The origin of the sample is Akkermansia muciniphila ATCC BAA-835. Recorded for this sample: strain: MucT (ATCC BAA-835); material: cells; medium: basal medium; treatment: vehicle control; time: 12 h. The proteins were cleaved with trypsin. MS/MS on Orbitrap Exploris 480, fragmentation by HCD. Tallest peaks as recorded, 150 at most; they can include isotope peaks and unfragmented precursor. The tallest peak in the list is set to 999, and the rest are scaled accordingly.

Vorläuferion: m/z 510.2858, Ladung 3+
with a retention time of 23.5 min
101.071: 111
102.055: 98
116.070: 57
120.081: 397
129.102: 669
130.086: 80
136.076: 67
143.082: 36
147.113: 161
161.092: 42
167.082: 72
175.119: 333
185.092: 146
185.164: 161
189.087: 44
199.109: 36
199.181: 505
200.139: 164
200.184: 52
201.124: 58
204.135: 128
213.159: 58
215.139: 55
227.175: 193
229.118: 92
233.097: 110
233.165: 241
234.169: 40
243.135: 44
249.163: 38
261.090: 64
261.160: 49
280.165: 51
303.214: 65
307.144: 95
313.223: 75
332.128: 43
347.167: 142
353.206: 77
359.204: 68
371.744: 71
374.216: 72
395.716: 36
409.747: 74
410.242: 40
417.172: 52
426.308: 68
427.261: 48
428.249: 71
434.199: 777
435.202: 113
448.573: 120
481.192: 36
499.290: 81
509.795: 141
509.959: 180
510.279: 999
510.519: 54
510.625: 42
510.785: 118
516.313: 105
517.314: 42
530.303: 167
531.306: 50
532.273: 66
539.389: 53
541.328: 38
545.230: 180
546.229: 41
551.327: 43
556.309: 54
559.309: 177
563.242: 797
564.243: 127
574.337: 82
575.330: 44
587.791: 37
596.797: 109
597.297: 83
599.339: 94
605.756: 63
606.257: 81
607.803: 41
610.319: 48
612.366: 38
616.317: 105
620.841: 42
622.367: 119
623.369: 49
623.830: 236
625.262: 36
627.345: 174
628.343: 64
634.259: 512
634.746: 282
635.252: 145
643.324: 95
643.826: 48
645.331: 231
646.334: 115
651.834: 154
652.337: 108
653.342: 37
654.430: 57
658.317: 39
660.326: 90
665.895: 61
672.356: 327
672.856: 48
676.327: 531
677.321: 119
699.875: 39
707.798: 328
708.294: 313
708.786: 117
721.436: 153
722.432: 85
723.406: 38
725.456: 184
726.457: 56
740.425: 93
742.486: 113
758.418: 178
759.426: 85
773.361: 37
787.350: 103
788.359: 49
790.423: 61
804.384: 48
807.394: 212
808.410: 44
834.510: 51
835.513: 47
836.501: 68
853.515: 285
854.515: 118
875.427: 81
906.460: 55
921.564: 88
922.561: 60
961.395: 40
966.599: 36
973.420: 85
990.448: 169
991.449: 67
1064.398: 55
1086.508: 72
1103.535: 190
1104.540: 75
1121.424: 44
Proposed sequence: LLAKIDAQLESGDR (near certain)
Modified residues: none
Elemental formula: C65H113N19O23
Calculated mass: 1527.8257 Da
Precursor error: +6.5 ppm
Matched intensity: 40%
Bond coverage: 11 of 13
Protein match: Small ribosomal subunit protein uS19 (rpsS, B2UMT6)
Location: 15-28
Species: Akkermansia muciniphila
Order taken from the database: G12-D13
Peaks accounted for: 510.279 is parent 3+, 563.242 is y5, 434.199 is y4, 676.327 is y6, 199.181 is a2, 175.119 is y1, 853.515 is b8, 227.175 is b2, 1103.535 is y10, 725.456 is b7, 545.230 is y5-H2O, 990.448 is y9, 651.834 is y12 2+, 347.167 is y3, 564.243 is y5 iso1, 854.515 is b8 iso1, 435.202 is y4 iso1, 101.071 is imm Q, 652.337 is y12 2+ iso1, 616.317 is y11 2+, 102.055 is imm E, 643.324 is y12-NH3 2+, 973.420 is y9-NH3, 875.427 is y8, 313.223 is int. LAK, 1104.540 is y10 iso1, 1086.508 is y10-NH3, 428.249 is int. AKID, 426.308 is b4, 991.449 is y9 iso1, 726.457 is b7 iso1, 539.389 is b5, 417.172 is y4-NH3, 200.184 is a2 iso1, 427.261 is b8 2+, 643.826 is y12-NH3 2+ iso1, 804.384 is y7, 607.803 is y11-NH3 2+, 546.229 is y5-H2O iso1, 658.317 is y6-H2O, 966.599 is b9